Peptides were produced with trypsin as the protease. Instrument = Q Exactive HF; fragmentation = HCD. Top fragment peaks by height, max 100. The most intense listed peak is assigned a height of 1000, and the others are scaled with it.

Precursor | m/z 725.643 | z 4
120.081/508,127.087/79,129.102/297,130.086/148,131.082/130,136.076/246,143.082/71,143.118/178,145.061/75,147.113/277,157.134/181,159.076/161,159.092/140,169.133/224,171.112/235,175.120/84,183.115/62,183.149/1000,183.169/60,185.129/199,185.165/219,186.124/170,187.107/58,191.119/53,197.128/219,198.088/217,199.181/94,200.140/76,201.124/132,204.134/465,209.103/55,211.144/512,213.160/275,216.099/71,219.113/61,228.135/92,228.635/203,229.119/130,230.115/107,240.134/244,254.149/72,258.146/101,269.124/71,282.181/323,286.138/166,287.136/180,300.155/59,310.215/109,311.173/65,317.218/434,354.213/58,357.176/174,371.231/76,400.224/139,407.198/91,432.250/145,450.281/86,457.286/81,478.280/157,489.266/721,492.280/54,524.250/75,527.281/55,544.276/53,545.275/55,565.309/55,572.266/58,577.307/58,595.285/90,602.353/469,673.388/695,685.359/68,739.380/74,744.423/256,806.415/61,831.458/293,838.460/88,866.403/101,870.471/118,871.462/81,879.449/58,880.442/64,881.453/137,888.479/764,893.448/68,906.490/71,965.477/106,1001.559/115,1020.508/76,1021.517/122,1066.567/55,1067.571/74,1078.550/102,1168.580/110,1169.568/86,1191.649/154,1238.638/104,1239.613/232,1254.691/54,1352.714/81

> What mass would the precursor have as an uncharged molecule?
Neutral mass: 2898.543 Da; formula: (m/z − 1.00728) × 4.

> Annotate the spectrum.
mz,ion
147.113,y1
204.134,y2
317.218,y3
432.250,y4
489.266,y5
602.353,y6
673.388,y7
744.423,y8
831.458,y9
888.479,y10
1001.559,y11
171.112,b2
478.280,b5
565.309,b6
866.403,b9
965.477,b10
1078.550,b11
1191.649,b12
893.448,b18^2
129.102,y1-H2O
130.086,y1-NH3
186.124,y2-H2O
187.107,y2-NH3
870.471,y10-H2O
871.462,y10-NH3
492.280,y11-H2O^2
685.359,y15-H2O^2
1066.567,y22-NH3^2
143.118,a2
450.281,a5
198.088,internal-GSA-H2O
216.099,internal-GSA
230.115,internal-SAA
240.134,internal-LGS-H2O
258.146,internal-LGS
286.138,internal-ADV
287.136,internal-GSAA
300.155,internal-DAL
357.176,internal-ALGD
371.231,internal-LLGS

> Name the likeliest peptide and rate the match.
1. GLLGHSDADVLLHAISDALLGSAALGDIGK, probability 0.99

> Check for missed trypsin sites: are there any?
It has none.

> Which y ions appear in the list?
y1, y2, y3, y4, y5, y6, y7, y8, y9, y10 and y11.